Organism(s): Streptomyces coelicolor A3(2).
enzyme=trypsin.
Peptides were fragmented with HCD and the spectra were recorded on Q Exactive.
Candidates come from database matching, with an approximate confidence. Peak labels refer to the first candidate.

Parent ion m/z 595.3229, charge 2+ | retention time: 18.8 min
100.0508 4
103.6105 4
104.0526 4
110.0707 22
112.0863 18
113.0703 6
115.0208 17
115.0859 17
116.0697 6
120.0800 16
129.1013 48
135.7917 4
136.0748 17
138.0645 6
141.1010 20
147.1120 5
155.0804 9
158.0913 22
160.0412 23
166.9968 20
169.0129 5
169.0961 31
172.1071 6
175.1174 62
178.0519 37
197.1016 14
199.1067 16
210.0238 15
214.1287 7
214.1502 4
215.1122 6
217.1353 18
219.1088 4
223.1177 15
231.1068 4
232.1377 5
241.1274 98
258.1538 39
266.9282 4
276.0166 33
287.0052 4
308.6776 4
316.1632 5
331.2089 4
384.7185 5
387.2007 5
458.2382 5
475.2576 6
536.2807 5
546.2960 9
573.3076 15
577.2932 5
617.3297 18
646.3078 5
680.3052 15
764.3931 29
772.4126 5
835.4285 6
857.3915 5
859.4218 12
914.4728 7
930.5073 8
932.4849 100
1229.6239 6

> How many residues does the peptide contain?
The peptide is 12 residues long.

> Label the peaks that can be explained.
m/z 112.0863: Imm-R-17
m/z 120.0800: Imm-F
m/z 141.1010: internal PA-28
m/z 158.0913: y1-17
m/z 169.0961: internal PA
m/z 175.1174: y1
m/z 214.1287: y2-18
m/z 215.1122: y2-17
m/z 219.1088: internal AF
m/z 232.1377: y2
m/z 241.1274: b2-17
m/z 258.1538: b2
m/z 316.1632: internal PAF
m/z 331.2089: y3
m/z 387.2007: internal PAFA
m/z 458.2382: internal PAFAA
m/z 475.2576: y5
m/z 536.2807: y11-17^2+
m/z 546.2960: y6
m/z 573.3076: b5
m/z 617.3297: y7
m/z 764.3931: y8
m/z 835.4285: y9
m/z 914.4728: y10-18
m/z 932.4849: y10

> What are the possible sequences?
TRPAFAAGSVGR (confident)